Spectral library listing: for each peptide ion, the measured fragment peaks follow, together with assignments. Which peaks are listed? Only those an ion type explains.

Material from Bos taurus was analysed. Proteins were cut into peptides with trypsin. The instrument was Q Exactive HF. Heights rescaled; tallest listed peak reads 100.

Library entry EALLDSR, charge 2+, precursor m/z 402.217
• 60.045 — 2 = immonium S,
• 84.045 — 5 = immonium E-18,
• 86.097 — 100 = immonium L/I,
• 88.040 — 3 = immonium D,
• 102.055 — 5 = a1,
• 158.092 — 4 = y1-17,
• 173.092 — 4 = a2,
• 175.119 — 19 = y1,
• 183.076 — 3 = b2-18,
• 201.086 — 4 = b2,
• 262.151 — 25 = y2,
• 296.160 — 2 = b3-18,
• 377.177 — 18 = y3,
• 490.258 — 10 = y4,
• 603.345 — 4 = y5
Certainty: strong
Other possibilities: EAIIDSR [very weak]

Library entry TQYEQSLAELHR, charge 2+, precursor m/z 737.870
• 136.076 — 22 = immonium Y,
• 175.119 — 29 = y1,
• 230.113 — 100 = b2,
• 312.178 — 21 = y2,
• 393.177 — 11 = b3,
• 421.170 — 11 = internal QYE,
• 425.262 — 14 = y3,
• 477.262 — 8 = y8^2,
• 554.300 — 14 = y4,
• 625.338 — 38 = y5,
• 825.455 — 37 = y7,
• 953.511 — 35 = y8,
• 1082.563 — 46 = y9,
• 1245.622 — 56 = y10
Certainty: very strong

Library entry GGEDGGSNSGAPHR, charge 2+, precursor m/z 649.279
• 102.056 — 18 = immonium E,
• 115.050 — 26 = b2,
• 175.119 — 32 = y1,
• 187.071 — 12 = internal GE,
• 244.095 — 11 = b3,
• 245.075 — 16 = internal ED,
• 312.180 — 14 = y2,
• 409.230 — 100 = y3,
• 480.271 — 14 = y4,
• 537.290 — 30 = y5,
• 624.322 — 50 = y6,
• 640.765 — 33 = precursor-17^2,
• 738.369 — 22 = y7,
• 825.400 — 27 = y8,
• 882.405 — 16 = y9,
• 939.438 — 38 = y10
Certainty: very strong